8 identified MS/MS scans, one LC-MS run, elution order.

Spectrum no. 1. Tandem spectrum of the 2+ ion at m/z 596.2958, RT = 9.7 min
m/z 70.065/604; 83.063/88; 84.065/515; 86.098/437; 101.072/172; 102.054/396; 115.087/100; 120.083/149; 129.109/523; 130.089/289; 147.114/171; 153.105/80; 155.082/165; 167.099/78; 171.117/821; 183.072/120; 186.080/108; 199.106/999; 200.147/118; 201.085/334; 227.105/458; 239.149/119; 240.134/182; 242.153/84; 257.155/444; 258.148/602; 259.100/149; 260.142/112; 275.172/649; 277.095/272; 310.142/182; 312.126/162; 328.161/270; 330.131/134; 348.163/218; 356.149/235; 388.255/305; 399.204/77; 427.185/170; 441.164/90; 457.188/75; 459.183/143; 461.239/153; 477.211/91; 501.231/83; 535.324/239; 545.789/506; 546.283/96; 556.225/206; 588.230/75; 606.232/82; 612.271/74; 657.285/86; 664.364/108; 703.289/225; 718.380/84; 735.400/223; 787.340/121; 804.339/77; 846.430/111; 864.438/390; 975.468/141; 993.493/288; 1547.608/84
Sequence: TPEEAEFIQK
Probability: 0.99
Modified residues: none; Mass error: -4.1 ppm; Matched intensity: 70%; Bond coverage: 9 of 9; Neutral mass: 1190.577 Da; Peptide ends: one end was not made by the enzyme
Peak annotations:
m/z 70.065/604 = Imm-P; 83.063/88 = ?; 84.065/515 = ?; 86.098/437 = Imm-L/I; 101.072/172 = Imm-Q; 102.054/396 = Imm-E; 115.087/100 = ?; 120.083/149 = Imm-F; 129.109/523 = ?; 130.089/289 = y1-NH3; 147.114/171 = y1; 153.105/80 = ?; 155.082/165 = ?; 167.099/78 = ?; 171.117/821 = a2; 183.072/120 = ?; 186.080/108 = ?; 199.106/999 = b2; 200.147/118 = ?; 201.085/334 = int(EA); 227.105/458 = int(PE); 239.149/119 = ?; 240.134/182 = ?; 242.153/84 = int(IQ); 257.155/444 = ?; 258.148/602 = y2-NH3; 259.100/149 = ?; 260.142/112 = ?; 275.172/649 = y2; 277.095/272 = ?; 310.142/182 = b3-H2O; 312.126/162 = ?; 328.161/270 = b3; 330.131/134 = int(EEA); 348.163/218 = ?; 356.149/235 = int(PEE); 388.255/305 = y3; 399.204/77 = ?; 427.185/170 = int(PEEA); 441.164/90 = ?; 457.188/75 = b4; 459.183/143 = ?; 461.239/153 = int(AEFI); 477.211/91 = ?; 501.231/83 = ?; 535.324/239 = y4; 545.789/506 = y9(2+); 546.283/96 = y9(2+)+i; 556.225/206 = int(PEEAE); 588.230/75 = ?; 606.232/82 = ?; 612.271/74 = ?; 657.285/86 = b6; 664.364/108 = y5; 703.289/225 = int(PEEAEF); 718.380/84 = y6-NH3; 735.400/223 = y6; 787.340/121 = ?; 804.339/77 = b7; 846.430/111 = y7-H2O; 864.438/390 = y7; 975.468/141 = y8-H2O; 993.493/288 = y8; 1547.608/84 = ?

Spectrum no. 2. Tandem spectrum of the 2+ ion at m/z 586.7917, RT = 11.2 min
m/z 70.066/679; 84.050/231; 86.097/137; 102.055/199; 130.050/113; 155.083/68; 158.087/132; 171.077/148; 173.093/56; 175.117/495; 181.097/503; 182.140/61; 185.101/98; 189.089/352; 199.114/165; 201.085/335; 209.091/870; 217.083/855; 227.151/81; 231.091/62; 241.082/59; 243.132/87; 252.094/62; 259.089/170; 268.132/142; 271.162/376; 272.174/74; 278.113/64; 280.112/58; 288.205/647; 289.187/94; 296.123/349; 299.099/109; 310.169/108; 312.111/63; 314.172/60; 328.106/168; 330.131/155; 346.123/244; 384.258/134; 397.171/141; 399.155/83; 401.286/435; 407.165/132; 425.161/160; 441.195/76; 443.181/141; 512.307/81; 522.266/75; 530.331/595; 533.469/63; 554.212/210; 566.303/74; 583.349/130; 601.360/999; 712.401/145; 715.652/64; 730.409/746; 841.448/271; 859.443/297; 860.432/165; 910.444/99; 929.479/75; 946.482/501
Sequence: EPSEEAEIIR
Probability: 0.99
Modified residues: none; Mass error: -2.8 ppm; Matched intensity: 77%; Bond coverage: 9 of 9; Neutral mass: 1171.569 Da; Peptide ends: one end was not made by the enzyme
Peak annotations:
m/z 70.066/679 = Imm-P; 84.050/231 = ?; 86.097/137 = Imm-L/I; 102.055/199 = a1; 130.050/113 = ?; 155.083/68 = ?; 158.087/132 = y1-NH3; 171.077/148 = ?; 173.093/56 = int(EA-CO); 175.117/495 = y1; 181.097/503 = ?; 182.140/61 = ?; 185.101/98 = ?; 189.089/352 = int(SE-CO); 199.114/165 = a2; 201.085/335 = int(EA); 209.091/870 = b2-H2O; 217.083/855 = int(SE); 227.151/81 = ?; 231.091/62 = ?; 241.082/59 = int(EE-H2O); 243.132/87 = int(EI); 252.094/62 = ?; 259.089/170 = int(EE); 268.132/142 = ?; 271.162/376 = ?; 272.174/74 = ?; 278.113/64 = ?; 280.112/58 = ?; 288.205/647 = y2; 289.187/94 = ?; 296.123/349 = b3-H2O; 299.099/109 = ?; 310.169/108 = ?; 312.111/63 = ?; 314.172/60 = int(AEI); 328.106/168 = ?; 330.131/155 = int(EEA); 346.123/244 = int(SEE); 384.258/134 = y3-NH3; 397.171/141 = ?; 399.155/83 = ?; 401.286/435 = y3; 407.165/132 = ?; 425.161/160 = b4-H2O; 441.195/76 = ?; 443.181/141 = b4; 512.307/81 = y4-H2O; 522.266/75 = y9(2+); 530.331/595 = y4; 533.469/63 = ?; 554.212/210 = b5-H2O; 566.303/74 = ?; 583.349/130 = y5-H2O; 601.360/999 = y5; 712.401/145 = y6-H2O; 715.652/64 = ?; 730.409/746 = y6; 841.448/271 = y7-H2O; 859.443/297 = y7; 860.432/165 = y7+i; 910.444/99 = ?; 929.479/75 = y8-NH3; 946.482/501 = y8

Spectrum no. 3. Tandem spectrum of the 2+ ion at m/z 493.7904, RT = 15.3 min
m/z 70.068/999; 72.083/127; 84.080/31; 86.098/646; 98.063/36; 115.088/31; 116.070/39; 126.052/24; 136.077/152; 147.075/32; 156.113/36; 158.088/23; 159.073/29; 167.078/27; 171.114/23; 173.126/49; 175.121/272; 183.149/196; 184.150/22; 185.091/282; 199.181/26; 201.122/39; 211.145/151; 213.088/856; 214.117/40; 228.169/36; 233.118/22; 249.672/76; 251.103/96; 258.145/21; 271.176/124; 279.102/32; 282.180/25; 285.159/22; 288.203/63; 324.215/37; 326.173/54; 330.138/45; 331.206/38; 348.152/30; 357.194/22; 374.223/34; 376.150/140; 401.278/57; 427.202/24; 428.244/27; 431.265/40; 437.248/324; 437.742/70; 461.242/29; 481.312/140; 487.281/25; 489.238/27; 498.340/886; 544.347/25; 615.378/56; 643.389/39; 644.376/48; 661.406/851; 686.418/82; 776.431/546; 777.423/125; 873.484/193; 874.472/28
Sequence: LPDYPIIR
Probability: 0.90
Modified residues: none; Mass error: +6.7 ppm; Matched intensity: 85%; Bond coverage: 6 of 7; Neutral mass: 985.566 Da; Peptide ends: one end was not made by the enzyme
Peak annotations:
m/z 70.068/999 = Imm-P; 72.083/127 = ?; 84.080/31 = ?; 86.098/646 = Imm-L/I; 98.063/36 = ?; 115.088/31 = ?; 116.070/39 = ?; 126.052/24 = ?; 136.077/152 = Imm-Y; 147.075/32 = ?; 156.113/36 = ?; 158.088/23 = ?; 159.073/29 = ?; 167.078/27 = ?; 171.114/23 = ?; 173.126/49 = ?; 175.121/272 = y1; 183.149/196 = a2; 184.150/22 = a2+i; 185.091/282 = int(PD-CO); 199.181/26 = ?; 201.122/39 = ?; 211.145/151 = b2; 213.088/856 = int(PD); 214.117/40 = ?; 228.169/36 = ?; 233.118/22 = ?; 249.672/76 = y4(2+); 251.103/96 = int(DY-CO); 258.145/21 = ?; 271.176/124 = y2-NH3; 279.102/32 = int(DY); 282.180/25 = ?; 285.159/22 = ?; 288.203/63 = y2; 324.215/37 = ?; 326.173/54 = b3; 330.138/45 = ?; 331.206/38 = y5(2+); 348.152/30 = ?; 357.194/22 = ?; 374.223/34 = ?; 376.150/140 = int(PDY); 401.278/57 = ?; 427.202/24 = ?; 428.244/27 = y7-H2O(2+); 431.265/40 = ?; 437.248/324 = y7(2+); 437.742/70 = y7(2+)+i; 461.242/29 = a4; 481.312/140 = y4-NH3; 487.281/25 = ?; 489.238/27 = b4; 498.340/886 = y4; 544.347/25 = ?; 615.378/56 = ?; 643.389/39 = ?; 644.376/48 = y5-NH3; 661.406/851 = y5; 686.418/82 = ?; 776.431/546 = y6; 777.423/125 = y6+i; 873.484/193 = y7; 874.472/28 = ?

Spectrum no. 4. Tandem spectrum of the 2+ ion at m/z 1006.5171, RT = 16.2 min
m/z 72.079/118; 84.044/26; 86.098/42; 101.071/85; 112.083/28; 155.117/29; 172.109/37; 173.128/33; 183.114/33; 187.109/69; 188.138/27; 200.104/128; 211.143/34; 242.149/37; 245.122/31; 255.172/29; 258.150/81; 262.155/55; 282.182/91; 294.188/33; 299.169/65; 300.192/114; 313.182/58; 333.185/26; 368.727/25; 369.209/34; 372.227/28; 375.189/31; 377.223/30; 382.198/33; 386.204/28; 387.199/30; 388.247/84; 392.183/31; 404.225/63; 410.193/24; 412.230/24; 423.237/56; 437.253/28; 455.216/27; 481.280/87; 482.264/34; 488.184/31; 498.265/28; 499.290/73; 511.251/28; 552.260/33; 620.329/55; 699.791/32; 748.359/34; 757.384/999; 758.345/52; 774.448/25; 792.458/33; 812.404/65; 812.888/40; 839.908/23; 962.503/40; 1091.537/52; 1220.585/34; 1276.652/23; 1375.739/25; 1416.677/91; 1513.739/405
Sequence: ISVAQPPVEETQISEAASR
Probability: 0.99
Modified residues: none; Mass error: -1.3 ppm; Matched intensity: 78%; Bond coverage: 9 of 18; Neutral mass: 2011.020 Da; Peptide ends: one end was not made by the enzyme
Peak annotations:
m/z 72.079/118 = Imm-V; 84.044/26 = Imm-E-H2O; 86.098/42 = Imm-L/I; 101.071/85 = Imm-Q; 112.083/28 = ?; 155.117/29 = ?; 172.109/37 = int(AQ-CO); 173.128/33 = a2; 183.114/33 = b2-H2O; 187.109/69 = int(SV); 188.138/27 = ?; 200.104/128 = int(AQ); 211.143/34 = ?; 242.149/37 = int(QI); 245.122/31 = y2-NH3; 255.172/29 = ?; 258.150/81 = int(SVA); 262.155/55 = y2; 282.182/91 = b3-H2O; 294.188/33 = ?; 299.169/65 = int(VAQ); 300.192/114 = b3; 313.182/58 = ?; 333.185/26 = y3; 368.727/25 = ?; 369.209/34 = ?; 372.227/28 = ?; 375.189/31 = ?; 377.223/30 = ?; 382.198/33 = ?; 386.204/28 = y4-H2O; 387.199/30 = y4-NH3; 388.247/84 = ?; 392.183/31 = ?; 404.225/63 = y4; 410.193/24 = ?; 412.230/24 = ?; 423.237/56 = ?; 437.253/28 = ?; 455.216/27 = int(PVEE); 481.280/87 = b5-H2O; 482.264/34 = b5-NH3; 488.184/31 = ?; 498.265/28 = ?; 499.290/73 = b5; 511.251/28 = ?; 552.260/33 = int(PPVEE); 620.329/55 = ?; 699.791/32 = ?; 748.359/34 = y14-H2O(2+); 757.384/999 = y14(2+); 758.345/52 = ?; 774.448/25 = b8-H2O; 792.458/33 = b8; 812.404/65 = y15-H2O(2+); 812.888/40 = y15-NH3(2+); 839.908/23 = ?; 962.503/40 = y9; 1091.537/52 = y10; 1220.585/34 = y11; 1276.652/23 = ?; 1375.739/25 = b13-NH3; 1416.677/91 = y13; 1513.739/405 = y14

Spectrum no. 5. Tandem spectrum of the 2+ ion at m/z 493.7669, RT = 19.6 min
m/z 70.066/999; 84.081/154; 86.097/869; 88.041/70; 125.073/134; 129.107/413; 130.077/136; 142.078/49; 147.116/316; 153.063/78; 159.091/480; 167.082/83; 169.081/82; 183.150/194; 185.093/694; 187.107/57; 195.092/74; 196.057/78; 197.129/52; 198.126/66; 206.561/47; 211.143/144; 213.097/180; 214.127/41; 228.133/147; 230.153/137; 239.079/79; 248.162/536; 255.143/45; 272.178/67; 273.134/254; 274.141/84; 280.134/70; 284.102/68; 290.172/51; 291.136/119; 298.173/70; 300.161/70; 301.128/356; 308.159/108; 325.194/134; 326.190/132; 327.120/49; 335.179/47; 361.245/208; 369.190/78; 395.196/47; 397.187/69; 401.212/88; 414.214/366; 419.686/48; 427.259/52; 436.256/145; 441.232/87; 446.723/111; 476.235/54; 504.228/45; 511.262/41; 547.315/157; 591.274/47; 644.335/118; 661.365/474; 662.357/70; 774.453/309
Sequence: DPINWLTK
Probability: 0.99
Modified residues: none; Mass error: -4.1 ppm; Matched intensity: 72%; Bond coverage: 7 of 7; Neutral mass: 985.519 Da; Peptide ends: one end was not made by the enzyme
Peak annotations:
m/z 70.066/999 = Imm-P; 84.081/154 = Imm-K-NH3; 86.097/869 = Imm-L/I; 88.041/70 = a1; 125.073/134 = ?; 129.107/413 = ?; 130.077/136 = ?; 142.078/49 = ?; 147.116/316 = y1; 153.063/78 = ?; 159.091/480 = Imm-W; 167.082/83 = ?; 169.081/82 = ?; 183.150/194 = int(PI-CO); 185.093/694 = a2; 187.107/57 = ?; 195.092/74 = ?; 196.057/78 = ?; 197.129/52 = ?; 198.126/66 = ?; 206.561/47 = ?; 211.143/144 = int(PI); 213.097/180 = ?; 214.127/41 = ?; 228.133/147 = int(IN); 230.153/137 = y2-H2O; 239.079/79 = ?; 248.162/536 = y2; 255.143/45 = ?; 272.178/67 = ?; 273.134/254 = int(NW-CO); 274.141/84 = int(NW-CO)+i; 280.134/70 = ?; 284.102/68 = ?; 290.172/51 = ?; 291.136/119 = ?; 298.173/70 = a3; 300.161/70 = ?; 301.128/356 = int(NW); 308.159/108 = b3-H2O; 325.194/134 = int(PIN); 326.190/132 = ?; 327.120/49 = ?; 335.179/47 = ?; 361.245/208 = y3; 369.190/78 = ?; 395.196/47 = ?; 397.187/69 = ?; 401.212/88 = ?; 414.214/366 = int(INW); 419.686/48 = ?; 427.259/52 = y7-H2O(2+); 436.256/145 = y7(2+); 441.232/87 = ?; 446.723/111 = ?; 476.235/54 = ?; 504.228/45 = ?; 511.262/41 = int(PINW); 547.315/157 = y4; 591.274/47 = ?; 644.335/118 = y5-NH3; 661.365/474 = y5; 662.357/70 = y5+i; 774.453/309 = y6

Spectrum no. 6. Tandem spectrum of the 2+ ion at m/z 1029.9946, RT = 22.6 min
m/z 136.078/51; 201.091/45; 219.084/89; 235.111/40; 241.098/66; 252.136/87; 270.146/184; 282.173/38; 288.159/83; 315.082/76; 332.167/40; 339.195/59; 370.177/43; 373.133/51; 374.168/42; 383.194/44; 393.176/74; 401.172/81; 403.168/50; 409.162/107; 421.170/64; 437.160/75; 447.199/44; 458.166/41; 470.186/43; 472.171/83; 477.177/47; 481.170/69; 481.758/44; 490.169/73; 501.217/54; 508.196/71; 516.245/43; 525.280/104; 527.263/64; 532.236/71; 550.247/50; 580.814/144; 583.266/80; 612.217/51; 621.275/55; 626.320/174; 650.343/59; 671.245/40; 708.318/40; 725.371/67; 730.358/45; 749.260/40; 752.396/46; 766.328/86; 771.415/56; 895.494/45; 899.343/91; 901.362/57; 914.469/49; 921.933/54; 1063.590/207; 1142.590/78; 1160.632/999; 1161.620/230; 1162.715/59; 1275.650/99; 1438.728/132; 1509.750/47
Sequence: LSSMMAYDPPAGLVTYGASK
Probability: 0.99
Modified residues: none; Mass error: -2.7 ppm; Matched intensity: 62%; Bond coverage: 10 of 19; Neutral mass: 2057.975 Da; Peptide ends: one end was not made by the enzyme
Peak annotations:
m/z 136.078/51 = Imm-Y; 201.091/45 = ?; 219.084/89 = int(SM); 235.111/40 = int(AY); 241.098/66 = ?; 252.136/87 = ?; 270.146/184 = b3-H2O; 282.173/38 = ?; 288.159/83 = b3; 315.082/76 = ?; 332.167/40 = ?; 339.195/59 = ?; 370.177/43 = ?; 373.133/51 = ?; 374.168/42 = ?; 383.194/44 = ?; 393.176/74 = int(TYGA); 401.172/81 = b4-H2O; 403.168/50 = ?; 409.162/107 = ?; 421.170/64 = ?; 437.160/75 = int(SSMM); 447.199/44 = ?; 458.166/41 = ?; 470.186/43 = ?; 472.171/83 = ?; 477.177/47 = ?; 481.170/69 = int(MAYD); 481.758/44 = ?; 490.169/73 = ?; 501.217/54 = ?; 508.196/71 = ?; 516.245/43 = ?; 525.280/104 = y5; 527.263/64 = ?; 532.236/71 = b5-H2O; 550.247/50 = b5; 580.814/144 = y12(2+); 583.266/80 = ?; 612.217/51 = ?; 621.275/55 = b6; 626.320/174 = y6; 650.343/59 = ?; 671.245/40 = ?; 708.318/40 = ?; 725.371/67 = y7; 730.358/45 = ?; 749.260/40 = ?; 752.396/46 = ?; 766.328/86 = b7-H2O; 771.415/56 = ?; 895.494/45 = y9; 899.343/91 = b8; 901.362/57 = ?; 914.469/49 = ?; 921.933/54 = ?; 1063.590/207 = y11; 1142.590/78 = y12-H2O; 1160.632/999 = y12; 1161.620/230 = y12+i; 1162.715/59 = ?; 1275.650/99 = y13; 1438.728/132 = y14; 1509.750/47 = y15

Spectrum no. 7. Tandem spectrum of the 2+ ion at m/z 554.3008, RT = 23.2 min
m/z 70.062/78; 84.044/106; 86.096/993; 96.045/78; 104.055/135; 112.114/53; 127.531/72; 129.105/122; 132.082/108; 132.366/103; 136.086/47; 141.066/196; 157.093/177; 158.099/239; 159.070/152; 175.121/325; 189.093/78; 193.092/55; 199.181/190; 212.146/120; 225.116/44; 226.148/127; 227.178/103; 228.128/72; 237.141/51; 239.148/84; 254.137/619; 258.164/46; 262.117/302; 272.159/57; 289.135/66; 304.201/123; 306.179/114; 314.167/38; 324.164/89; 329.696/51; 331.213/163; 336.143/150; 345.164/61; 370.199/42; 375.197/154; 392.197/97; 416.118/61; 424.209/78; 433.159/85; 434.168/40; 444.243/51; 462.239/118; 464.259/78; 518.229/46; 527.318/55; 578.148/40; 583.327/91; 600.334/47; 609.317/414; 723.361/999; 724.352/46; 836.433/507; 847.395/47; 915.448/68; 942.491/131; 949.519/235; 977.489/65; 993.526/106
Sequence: GTLLNFMGVR
Probability: 0.99
Modified residues: none; Mass error: -3.2 ppm; Matched intensity: 58%; Bond coverage: 7 of 9; Neutral mass: 1106.587 Da; Peptide ends: one end was not made by the enzyme
Peak annotations:
m/z 70.062/78 = ?; 84.044/106 = ?; 86.096/993 = Imm-L/I; 96.045/78 = ?; 104.055/135 = Imm-M; 112.114/53 = ?; 127.531/72 = ?; 129.105/122 = int(GV-CO); 132.082/108 = ?; 132.366/103 = ?; 136.086/47 = ?; 141.066/196 = b2-H2O; 157.093/177 = int(GV); 158.099/239 = ?; 159.070/152 = b2; 175.121/325 = y1; 189.093/78 = ?; 193.092/55 = ?; 199.181/190 = int(LL-CO); 212.146/120 = ?; 225.116/44 = ?; 226.148/127 = ?; 227.178/103 = int(LL); 228.128/72 = ?; 237.141/51 = ?; 239.148/84 = ?; 254.137/619 = ?; 258.164/46 = ?; 262.117/302 = int(NF); 272.159/57 = b3; 289.135/66 = ?; 304.201/123 = ?; 306.179/114 = ?; 314.167/38 = ?; 324.164/89 = ?; 329.696/51 = ?; 331.213/163 = y3; 336.143/150 = ?; 345.164/61 = ?; 370.199/42 = ?; 375.197/154 = int(LNF); 392.197/97 = ?; 416.118/61 = ?; 424.209/78 = ?; 433.159/85 = ?; 434.168/40 = ?; 444.243/51 = y4-H2O; 462.239/118 = y4; 464.259/78 = ?; 518.229/46 = ?; 527.318/55 = ?; 578.148/40 = ?; 583.327/91 = ?; 600.334/47 = ?; 609.317/414 = y5; 723.361/999 = y6; 724.352/46 = y6+i; 836.433/507 = y7; 847.395/47 = ?; 915.448/68 = b9-H2O; 942.491/131 = ?; 949.519/235 = y8; 977.489/65 = ?; 993.526/106 = ?

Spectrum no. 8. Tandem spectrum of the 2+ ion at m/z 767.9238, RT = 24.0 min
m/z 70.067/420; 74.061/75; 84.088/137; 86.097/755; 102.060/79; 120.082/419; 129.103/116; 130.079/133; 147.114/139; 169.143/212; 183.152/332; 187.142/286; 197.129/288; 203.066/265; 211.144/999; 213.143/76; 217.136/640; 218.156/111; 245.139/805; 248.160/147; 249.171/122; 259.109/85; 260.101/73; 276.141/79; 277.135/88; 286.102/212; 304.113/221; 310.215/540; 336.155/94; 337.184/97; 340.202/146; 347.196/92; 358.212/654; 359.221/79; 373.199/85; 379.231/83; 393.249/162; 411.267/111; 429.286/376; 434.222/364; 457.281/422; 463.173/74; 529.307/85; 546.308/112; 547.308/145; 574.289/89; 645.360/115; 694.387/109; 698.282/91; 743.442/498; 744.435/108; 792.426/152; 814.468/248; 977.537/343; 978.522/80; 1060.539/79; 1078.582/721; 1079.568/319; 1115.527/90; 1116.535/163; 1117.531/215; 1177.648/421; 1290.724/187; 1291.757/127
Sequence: FPLVTYAPVISAEK
Probability: 0.99
Modified residues: none; Mass error: -7.3 ppm; Matched intensity: 70%; Bond coverage: 11 of 13; Neutral mass: 1533.833 Da; Peptide ends: one end was not made by the enzyme
Peak annotations:
m/z 70.067/420 = Imm-P; 74.061/75 = Imm-T; 84.088/137 = ?; 86.097/755 = Imm-L/I; 102.060/79 = ?; 120.082/419 = Imm-F; 129.103/116 = y1-H2O; 130.079/133 = ?; 147.114/139 = y1; 169.143/212 = ?; 183.152/332 = int(PL-CO); 187.142/286 = ?; 197.129/288 = int(PV); 203.066/265 = ?; 211.144/999 = int(PL); 213.143/76 = ?; 217.136/640 = a2; 218.156/111 = ?; 245.139/805 = ?; 248.160/147 = ?; 249.171/122 = ?; 259.109/85 = ?; 260.101/73 = ?; 276.141/79 = ?; 277.135/88 = ?; 286.102/212 = ?; 304.113/221 = ?; 310.215/540 = int(PLV); 336.155/94 = int(TYA); 337.184/97 = ?; 340.202/146 = b3-H2O; 347.196/92 = y3; 358.212/654 = b3; 359.221/79 = b3+i; 373.199/85 = ?; 379.231/83 = ?; 393.249/162 = ?; 411.267/111 = int(PLVT); 429.286/376 = a4; 434.222/364 = y4; 457.281/422 = b4; 463.173/74 = ?; 529.307/85 = y5-H2O; 546.308/112 = ?; 547.308/145 = y5; 574.289/89 = ?; 645.360/115 = int(PLVTYA); 694.387/109 = y13(2+); 698.282/91 = ?; 743.442/498 = y7; 744.435/108 = y7+i; 792.426/152 = b7; 814.468/248 = y8; 977.537/343 = y9; 978.522/80 = ?; 1060.539/79 = y10-H2O; 1078.582/721 = y10; 1079.568/319 = y10+i; 1115.527/90 = ?; 1116.535/163 = ?; 1117.531/215 = ?; 1177.648/421 = y11; 1290.724/187 = y12; 1291.757/127 = ?

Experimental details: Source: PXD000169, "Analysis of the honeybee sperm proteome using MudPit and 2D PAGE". The specimen is from Apis mellifera. The study catalogues the proteins of honeybee sperm. Sperm was separated from seminal fluid of pooled ejaculates from sexually mature males and analysed by 2D PAGE with LC-MS of spots and by gel-free MudPIT. Sample details: material: sperm; time: adult male, 2-3 weeks after emergence; method: MudPIT, strong cation exchange then C18, Agilent QTOF. The peptides result from digestion with trypsin.